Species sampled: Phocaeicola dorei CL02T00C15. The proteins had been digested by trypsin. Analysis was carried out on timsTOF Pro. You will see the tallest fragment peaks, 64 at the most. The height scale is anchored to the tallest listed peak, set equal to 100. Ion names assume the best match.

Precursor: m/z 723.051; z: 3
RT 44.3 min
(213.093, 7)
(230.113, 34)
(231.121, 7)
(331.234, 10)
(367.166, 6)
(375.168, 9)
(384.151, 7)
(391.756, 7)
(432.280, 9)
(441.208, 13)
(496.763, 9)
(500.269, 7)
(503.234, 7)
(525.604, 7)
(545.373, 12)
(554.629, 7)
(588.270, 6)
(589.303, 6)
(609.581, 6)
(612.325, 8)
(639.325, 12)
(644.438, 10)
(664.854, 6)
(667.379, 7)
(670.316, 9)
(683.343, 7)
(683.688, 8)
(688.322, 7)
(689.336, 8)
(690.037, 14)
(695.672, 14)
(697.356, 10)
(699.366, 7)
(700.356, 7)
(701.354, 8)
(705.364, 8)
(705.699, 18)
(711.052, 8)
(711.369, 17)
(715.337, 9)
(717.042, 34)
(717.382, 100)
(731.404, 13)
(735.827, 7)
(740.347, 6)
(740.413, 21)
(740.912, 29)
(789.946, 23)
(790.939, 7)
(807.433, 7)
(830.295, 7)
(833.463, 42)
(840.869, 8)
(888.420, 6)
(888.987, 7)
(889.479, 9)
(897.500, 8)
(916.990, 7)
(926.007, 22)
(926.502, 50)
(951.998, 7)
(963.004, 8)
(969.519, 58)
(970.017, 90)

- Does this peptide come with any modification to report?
  No, none to report.

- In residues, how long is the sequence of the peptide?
  20 residues long.

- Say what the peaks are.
  331.234 = y3, 432.280 = y4, 545.373 = y5, 644.438 = y6, 740.413 = y13^2, 789.946 = y14^2, 833.463 = y15^2, 897.500 = y16^2, 926.007 = y17^2, 969.519 = y18^2, 230.113 = b2, 688.322 = b7, 667.379 = y12-17^2, 731.404 = y13-18^2, 888.987 = y16-17^2, 916.990 = y17-18^2, 670.316 = b7-18, 717.042 = precursor-18^3, 717.382 = precursor-17^3, 740.912 = y13^2 iso1, 970.017 = y18^2 iso1

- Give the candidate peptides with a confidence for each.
  TQSGQSVELDLNNHVLTLAK
Confidence: 99%

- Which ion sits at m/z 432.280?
  m/z 432.280 is y4: the last 4 residues (TLAK), charge 1+.